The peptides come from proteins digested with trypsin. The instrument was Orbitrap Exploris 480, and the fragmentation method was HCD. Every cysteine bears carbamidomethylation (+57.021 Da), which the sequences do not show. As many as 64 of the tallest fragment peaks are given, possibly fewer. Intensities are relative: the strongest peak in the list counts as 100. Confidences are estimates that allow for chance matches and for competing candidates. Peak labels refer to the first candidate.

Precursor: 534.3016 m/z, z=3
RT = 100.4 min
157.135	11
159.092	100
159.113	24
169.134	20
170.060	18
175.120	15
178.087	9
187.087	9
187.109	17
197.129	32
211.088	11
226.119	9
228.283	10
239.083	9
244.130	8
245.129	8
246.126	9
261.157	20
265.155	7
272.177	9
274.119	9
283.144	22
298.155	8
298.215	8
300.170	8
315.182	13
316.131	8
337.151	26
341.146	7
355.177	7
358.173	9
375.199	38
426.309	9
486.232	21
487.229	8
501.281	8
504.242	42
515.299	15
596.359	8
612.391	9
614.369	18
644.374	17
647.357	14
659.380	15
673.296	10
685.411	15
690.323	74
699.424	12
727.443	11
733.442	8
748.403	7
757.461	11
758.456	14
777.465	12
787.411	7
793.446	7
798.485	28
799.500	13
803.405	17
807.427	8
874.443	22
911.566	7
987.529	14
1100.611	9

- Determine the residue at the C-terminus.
  Residue: lysine (K).

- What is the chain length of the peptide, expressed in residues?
  It has 13 residues.

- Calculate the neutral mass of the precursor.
  (m/z − 1.00728) × 3 = 1599.883 Da.

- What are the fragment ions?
  261.157,y2
375.199,y3
504.242,y4
690.323,y5
803.405,y6
874.443,y7
987.529,y8
1100.611,y9
187.109,b2
501.281,b4
614.369,b5
727.443,b6
798.485,b7
911.566,b8
244.130,y2-NH3
358.173,y3-NH3
486.232,y4-H2O
673.296,y5-NH3
337.151,y5-NH3 2+
355.177,b3-H2O
596.359,b5-H2O
159.113,a2
246.126,int. SW-CO
272.177,int. LW-CO
274.119,int. SW
298.215,int. LIA
300.170,int. LW
315.182,int. WK
316.131,int. WE
426.309,int. KLIA
515.299,int. SWKL
159.092,imm W

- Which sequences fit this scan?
  VSWKLIALWENNK
Certainty: 0.99

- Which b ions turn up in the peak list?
  b2, b4, b5, b6, b7 and b8.

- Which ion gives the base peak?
  The peak at m/z 159.092 belongs to imm W, i.e. the immonium ion of tryptophan.